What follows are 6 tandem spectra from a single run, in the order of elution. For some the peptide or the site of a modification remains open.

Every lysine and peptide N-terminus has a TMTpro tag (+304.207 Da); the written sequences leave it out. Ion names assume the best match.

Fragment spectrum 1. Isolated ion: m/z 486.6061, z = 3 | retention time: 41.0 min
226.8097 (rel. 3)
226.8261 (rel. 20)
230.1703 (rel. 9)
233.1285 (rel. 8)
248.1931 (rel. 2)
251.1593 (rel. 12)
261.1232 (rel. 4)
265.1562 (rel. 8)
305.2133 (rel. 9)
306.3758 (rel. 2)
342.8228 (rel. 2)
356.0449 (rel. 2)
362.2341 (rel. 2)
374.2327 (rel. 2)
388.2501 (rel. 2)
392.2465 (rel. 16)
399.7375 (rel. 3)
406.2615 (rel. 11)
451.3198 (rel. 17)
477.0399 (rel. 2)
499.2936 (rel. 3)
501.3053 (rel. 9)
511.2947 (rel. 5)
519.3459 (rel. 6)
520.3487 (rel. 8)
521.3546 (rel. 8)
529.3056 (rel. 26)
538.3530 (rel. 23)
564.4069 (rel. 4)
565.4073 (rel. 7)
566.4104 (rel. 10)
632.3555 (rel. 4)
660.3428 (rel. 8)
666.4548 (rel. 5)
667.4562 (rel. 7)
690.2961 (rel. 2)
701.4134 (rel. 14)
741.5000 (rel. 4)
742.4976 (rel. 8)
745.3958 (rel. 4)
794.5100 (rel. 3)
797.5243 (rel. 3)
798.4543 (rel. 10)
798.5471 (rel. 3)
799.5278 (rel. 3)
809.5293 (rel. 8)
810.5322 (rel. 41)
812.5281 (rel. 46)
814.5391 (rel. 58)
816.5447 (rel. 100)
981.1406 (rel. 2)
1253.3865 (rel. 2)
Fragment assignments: y1 at 451.3198 | y2 at 538.3530 | y3 at 701.4134 | y4++ at 399.7375 | b1 at 392.2465 | b2 at 529.3056 | b2++ at 265.1562 | b3 at 660.3428 | b2-H2O at 511.2947 | a2 at 501.3053 | a3 at 632.3555 | whole tag at 305.2133
Possible sequences: {"SHMPYSK": "99%"}
Mods: only the fixed ones; Calculated monoisotopic mass: 1456.7994 Da

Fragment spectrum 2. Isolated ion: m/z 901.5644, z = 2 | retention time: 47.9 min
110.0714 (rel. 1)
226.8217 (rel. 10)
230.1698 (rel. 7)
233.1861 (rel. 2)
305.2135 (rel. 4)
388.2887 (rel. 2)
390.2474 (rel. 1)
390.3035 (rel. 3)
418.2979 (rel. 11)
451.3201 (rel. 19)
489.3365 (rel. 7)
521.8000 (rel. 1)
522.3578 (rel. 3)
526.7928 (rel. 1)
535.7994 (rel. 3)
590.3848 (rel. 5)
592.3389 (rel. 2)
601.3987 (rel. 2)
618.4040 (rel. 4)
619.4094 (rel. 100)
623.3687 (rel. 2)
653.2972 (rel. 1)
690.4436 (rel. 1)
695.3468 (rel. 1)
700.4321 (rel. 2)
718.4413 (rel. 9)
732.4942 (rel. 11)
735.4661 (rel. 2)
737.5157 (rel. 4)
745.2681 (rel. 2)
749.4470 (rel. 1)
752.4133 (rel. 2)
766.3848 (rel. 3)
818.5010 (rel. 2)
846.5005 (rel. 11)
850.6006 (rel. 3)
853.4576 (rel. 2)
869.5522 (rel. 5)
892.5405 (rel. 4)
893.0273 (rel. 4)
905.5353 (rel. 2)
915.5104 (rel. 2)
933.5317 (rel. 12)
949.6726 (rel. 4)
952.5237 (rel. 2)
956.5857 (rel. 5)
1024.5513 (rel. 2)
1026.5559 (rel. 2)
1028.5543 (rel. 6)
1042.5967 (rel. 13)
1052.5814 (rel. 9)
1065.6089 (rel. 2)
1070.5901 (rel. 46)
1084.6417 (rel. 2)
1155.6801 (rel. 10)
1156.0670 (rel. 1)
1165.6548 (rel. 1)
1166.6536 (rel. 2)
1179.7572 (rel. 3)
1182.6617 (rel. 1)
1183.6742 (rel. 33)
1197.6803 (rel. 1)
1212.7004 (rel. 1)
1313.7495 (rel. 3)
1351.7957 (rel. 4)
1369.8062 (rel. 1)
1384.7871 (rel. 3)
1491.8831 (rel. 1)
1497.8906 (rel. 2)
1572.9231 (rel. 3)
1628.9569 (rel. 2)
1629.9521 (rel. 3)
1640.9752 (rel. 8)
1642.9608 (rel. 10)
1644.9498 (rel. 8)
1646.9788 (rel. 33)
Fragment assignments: y1 at 451.3201 | y3 at 623.3687 | y4 at 752.4133 | y5 at 853.4576 | y6 at 952.5237 | y7 at 1065.6089 | b1 at 737.5157 | b2 at 850.6006 | b3 at 949.6726 | b5 at 1179.7572 | b5++ at 590.3848 | b7 at 1351.7957 | whole tag at 305.2135
Possible sequences: {"KIVTEGDK": "90%"}
Mods: only the fixed ones; Calculated monoisotopic mass: 1801.1131 Da
Probable second peptide in the scan: LATQQSHIPAK/2 at m/z 901.54, with b2 at 489.3365 | y2 at 522.3578 | y3 at 619.4094 | b4 at 718.4413 | y4 at 732.4942 | b5 at 846.5005 | y5 at 869.5522 | b6 at 933.5317 | y6 at 956.5857 | b7 at 1070.5901 | y7 at 1084.6417 | b8 at 1183.6742 | y8 at 1212.7004 | y9 at 1313.7495 | y10 at 1384.7871

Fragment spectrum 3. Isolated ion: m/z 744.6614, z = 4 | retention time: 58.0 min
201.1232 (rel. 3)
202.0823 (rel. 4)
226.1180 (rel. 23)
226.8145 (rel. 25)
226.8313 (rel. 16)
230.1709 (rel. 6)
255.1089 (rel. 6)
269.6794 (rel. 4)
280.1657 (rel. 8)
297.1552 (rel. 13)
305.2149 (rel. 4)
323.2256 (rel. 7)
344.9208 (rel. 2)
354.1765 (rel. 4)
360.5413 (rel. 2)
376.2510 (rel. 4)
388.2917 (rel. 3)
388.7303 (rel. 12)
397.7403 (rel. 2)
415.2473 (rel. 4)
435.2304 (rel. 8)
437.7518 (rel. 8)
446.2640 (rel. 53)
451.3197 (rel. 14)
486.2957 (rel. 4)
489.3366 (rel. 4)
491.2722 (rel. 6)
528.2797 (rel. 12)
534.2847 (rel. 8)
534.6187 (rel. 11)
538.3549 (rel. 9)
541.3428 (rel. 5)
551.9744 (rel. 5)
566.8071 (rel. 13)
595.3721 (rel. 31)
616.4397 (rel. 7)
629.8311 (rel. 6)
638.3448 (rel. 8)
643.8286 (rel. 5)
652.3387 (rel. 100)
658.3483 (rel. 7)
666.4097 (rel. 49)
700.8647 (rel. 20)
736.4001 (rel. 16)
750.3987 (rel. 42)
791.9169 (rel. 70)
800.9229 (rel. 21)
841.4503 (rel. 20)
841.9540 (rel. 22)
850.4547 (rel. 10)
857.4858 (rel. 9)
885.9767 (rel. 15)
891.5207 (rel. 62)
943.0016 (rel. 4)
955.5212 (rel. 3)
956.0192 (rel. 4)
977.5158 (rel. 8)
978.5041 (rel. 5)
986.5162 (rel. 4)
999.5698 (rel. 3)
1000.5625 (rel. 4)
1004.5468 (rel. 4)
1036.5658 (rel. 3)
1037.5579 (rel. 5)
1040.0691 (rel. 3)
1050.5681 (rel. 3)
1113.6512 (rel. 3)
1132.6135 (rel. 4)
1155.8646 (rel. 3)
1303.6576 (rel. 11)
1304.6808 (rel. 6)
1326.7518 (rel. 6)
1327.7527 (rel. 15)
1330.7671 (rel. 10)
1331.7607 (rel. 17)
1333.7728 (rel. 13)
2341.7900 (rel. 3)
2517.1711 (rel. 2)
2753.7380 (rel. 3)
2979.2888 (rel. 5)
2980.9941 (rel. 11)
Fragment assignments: y1 at 451.3197 | y2 at 538.3549 | y2++ at 269.6794 | y3 at 595.3721 | y4 at 666.4097 | y5++ at 397.7403 | y6 at 891.5207 | y6++ at 446.2640 | b5 at 857.4858 | b6 at 1004.5468 | b7 at 1132.6135 | b7++ at 566.8071 | b9++ at 652.3387 | b10++ at 700.8647 | b11++ at 750.3987 | b12++ at 800.9229 | b13++ at 850.4547 | b14++ at 885.9767 | b15++ at 943.0016 | b16++ at 986.5162 | y5-H2O++ at 388.7303 | y6-NH3++ at 437.7518 | b9-NH3++ at 643.8286 | b12-H2O++ at 791.9169 | b13-H2O++ at 841.4503 | b16-H2O++ at 977.5158 | internal TV at 201.1232 | internal NS at 202.0823 | internal PQ at 226.1180 | internal PQA at 297.1552 | internal PQAG at 354.1765 | whole tag at 305.2149 | b13-H2O++ iso1 at 841.9540
Possible sequences: {"SQTVHFQGNPVTVANSIPQAGSK": "99%"}
Mods: only the fixed ones; Calculated monoisotopic mass: 2974.6122 Da

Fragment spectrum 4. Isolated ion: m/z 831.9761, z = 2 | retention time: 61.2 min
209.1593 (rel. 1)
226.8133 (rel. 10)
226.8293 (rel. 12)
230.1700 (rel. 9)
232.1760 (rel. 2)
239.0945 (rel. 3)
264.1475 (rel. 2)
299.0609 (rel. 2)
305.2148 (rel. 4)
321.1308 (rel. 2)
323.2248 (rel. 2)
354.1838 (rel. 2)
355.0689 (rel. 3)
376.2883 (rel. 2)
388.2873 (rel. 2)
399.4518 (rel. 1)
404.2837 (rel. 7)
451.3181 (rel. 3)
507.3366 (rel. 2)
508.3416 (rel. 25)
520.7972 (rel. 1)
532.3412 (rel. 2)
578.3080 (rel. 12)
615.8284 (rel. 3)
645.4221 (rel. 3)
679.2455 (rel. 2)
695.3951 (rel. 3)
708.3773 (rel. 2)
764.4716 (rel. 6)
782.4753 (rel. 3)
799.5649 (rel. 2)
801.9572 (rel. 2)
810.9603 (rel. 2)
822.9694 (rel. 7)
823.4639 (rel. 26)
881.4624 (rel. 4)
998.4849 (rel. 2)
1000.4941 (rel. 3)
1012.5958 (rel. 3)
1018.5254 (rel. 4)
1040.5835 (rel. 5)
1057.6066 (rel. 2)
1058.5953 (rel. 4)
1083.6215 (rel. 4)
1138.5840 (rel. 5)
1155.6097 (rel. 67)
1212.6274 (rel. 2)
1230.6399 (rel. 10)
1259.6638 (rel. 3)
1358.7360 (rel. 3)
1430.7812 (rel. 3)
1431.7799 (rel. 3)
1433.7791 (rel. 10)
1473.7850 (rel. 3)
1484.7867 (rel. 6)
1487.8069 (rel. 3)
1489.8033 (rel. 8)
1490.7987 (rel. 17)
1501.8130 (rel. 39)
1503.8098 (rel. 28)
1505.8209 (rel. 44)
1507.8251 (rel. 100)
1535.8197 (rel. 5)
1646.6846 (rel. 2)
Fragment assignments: y1 at 451.3181 | y3 at 695.3951 | y4 at 881.4624 | y5 at 1018.5254 | y7 at 1259.6638 | b1 at 404.2837 | b2 at 532.3412 | b3 at 645.4221 | b4 at 782.4753 | b7 at 1212.6274 | b4-H2O at 764.4716 | a1 at 376.2883 | p-H2O++ at 822.9694 | p-NH3++ at 823.4639 | whole tag at 305.2148
Possible sequences: {"VQLHWDEK": "80%", "another sequence or form": "20%"}

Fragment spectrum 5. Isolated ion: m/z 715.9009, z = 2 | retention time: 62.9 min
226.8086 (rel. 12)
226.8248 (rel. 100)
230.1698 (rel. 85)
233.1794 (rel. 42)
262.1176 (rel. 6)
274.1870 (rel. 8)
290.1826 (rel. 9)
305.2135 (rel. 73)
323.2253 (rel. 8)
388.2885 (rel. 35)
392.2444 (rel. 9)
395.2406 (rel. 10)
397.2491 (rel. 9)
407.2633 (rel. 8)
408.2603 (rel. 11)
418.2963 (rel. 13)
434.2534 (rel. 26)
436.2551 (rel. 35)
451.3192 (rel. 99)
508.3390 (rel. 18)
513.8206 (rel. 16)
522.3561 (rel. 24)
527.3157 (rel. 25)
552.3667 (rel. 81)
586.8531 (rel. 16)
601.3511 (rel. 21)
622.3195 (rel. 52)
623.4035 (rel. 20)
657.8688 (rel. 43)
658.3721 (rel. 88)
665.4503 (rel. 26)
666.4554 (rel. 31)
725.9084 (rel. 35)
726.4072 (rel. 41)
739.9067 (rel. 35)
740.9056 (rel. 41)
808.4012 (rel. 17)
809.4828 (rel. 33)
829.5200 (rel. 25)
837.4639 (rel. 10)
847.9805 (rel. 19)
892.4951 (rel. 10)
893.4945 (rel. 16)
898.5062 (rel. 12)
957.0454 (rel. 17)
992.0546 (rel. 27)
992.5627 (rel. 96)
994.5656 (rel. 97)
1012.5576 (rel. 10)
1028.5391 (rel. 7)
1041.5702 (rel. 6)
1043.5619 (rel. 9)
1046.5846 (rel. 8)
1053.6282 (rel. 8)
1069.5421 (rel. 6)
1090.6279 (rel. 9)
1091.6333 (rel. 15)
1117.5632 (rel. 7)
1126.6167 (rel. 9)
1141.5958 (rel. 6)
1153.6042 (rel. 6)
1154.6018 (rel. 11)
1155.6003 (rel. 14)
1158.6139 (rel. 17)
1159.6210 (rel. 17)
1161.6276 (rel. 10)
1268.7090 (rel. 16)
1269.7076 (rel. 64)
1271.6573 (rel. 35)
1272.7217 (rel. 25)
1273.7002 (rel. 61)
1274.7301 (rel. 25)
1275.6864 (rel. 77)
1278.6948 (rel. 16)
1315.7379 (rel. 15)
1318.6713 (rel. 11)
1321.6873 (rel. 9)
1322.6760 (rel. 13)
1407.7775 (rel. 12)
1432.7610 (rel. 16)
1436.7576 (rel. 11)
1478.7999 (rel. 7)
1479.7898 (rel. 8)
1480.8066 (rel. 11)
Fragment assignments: y1 at 451.3192 | y2 at 522.3561 | y3 at 623.4035 | y4 at 809.4828 | b1 at 436.2551 | b3 at 622.3195 | b4 at 808.4012 | a1 at 408.2603 | whole tag at 305.2135
Possible sequences: {"MADWTAK": "90%"}
Mods: only the fixed ones; Calculated monoisotopic mass: 1429.7885 Da

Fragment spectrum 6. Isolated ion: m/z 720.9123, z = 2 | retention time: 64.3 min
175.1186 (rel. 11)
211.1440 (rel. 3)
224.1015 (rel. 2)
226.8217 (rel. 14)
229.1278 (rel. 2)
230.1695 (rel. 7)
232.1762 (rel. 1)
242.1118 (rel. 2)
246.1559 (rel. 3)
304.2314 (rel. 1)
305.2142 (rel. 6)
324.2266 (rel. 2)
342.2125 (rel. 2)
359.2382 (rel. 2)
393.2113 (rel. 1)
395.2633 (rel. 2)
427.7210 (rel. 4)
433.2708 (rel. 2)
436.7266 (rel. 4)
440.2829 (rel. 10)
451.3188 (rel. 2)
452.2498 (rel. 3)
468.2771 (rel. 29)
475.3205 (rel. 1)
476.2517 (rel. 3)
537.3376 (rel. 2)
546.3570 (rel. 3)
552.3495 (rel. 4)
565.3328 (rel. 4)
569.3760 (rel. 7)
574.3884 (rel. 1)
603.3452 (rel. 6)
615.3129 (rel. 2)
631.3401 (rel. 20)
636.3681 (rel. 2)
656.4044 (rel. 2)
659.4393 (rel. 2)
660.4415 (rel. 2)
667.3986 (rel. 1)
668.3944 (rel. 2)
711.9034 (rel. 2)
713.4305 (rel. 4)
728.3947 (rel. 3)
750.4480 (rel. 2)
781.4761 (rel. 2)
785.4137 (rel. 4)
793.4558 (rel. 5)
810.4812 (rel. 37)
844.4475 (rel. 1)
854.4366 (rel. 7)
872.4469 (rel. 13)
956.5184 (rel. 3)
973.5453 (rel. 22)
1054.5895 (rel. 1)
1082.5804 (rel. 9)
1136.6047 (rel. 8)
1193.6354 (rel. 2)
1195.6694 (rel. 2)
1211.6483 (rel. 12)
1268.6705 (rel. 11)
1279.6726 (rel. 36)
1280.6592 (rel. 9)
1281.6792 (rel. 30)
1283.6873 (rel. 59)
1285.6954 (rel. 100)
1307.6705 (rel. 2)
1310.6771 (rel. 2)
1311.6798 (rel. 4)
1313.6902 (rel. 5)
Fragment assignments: y1 at 175.1186 | y2 at 246.1559 | y3 at 359.2382 | y5 at 569.3760 | y6 at 656.4044 | y7 at 713.4305 | y8 at 810.4812 | y9 at 973.5453 | b1 at 468.2771 | b2 at 631.3401 | b3 at 728.3947 | b4 at 785.4137 | b5 at 872.4469 | b7 at 1082.5804 | b8 at 1195.6694 | y2-NH3 at 229.1278 | y3-NH3 at 342.2125 | y5-NH3 at 552.3495 | y8-NH3 at 793.4558 | y9-NH3 at 956.5184 | b5-H2O at 854.4366 | a1 at 440.2829 | a2 at 603.3452 | a5 at 844.4475 | a7 at 1054.5895 | p-H2O++ at 711.9034 | internal PGS-H2O at 224.1015 | internal PGS at 242.1118 | internal PLI at 324.2266 | internal PLIA at 395.2633 | internal PGSPL at 452.2498 | internal PGSPLI at 565.3328 | whole tag at 305.2142
Possible sequences: {"YYPGSPLIAR": "99%"}
Mods: only the fixed ones; Calculated monoisotopic mass: 1439.8097 Da

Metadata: Proteolysis was carried out with trypsin. Source instrument: Orbitrap Fusion Lumos.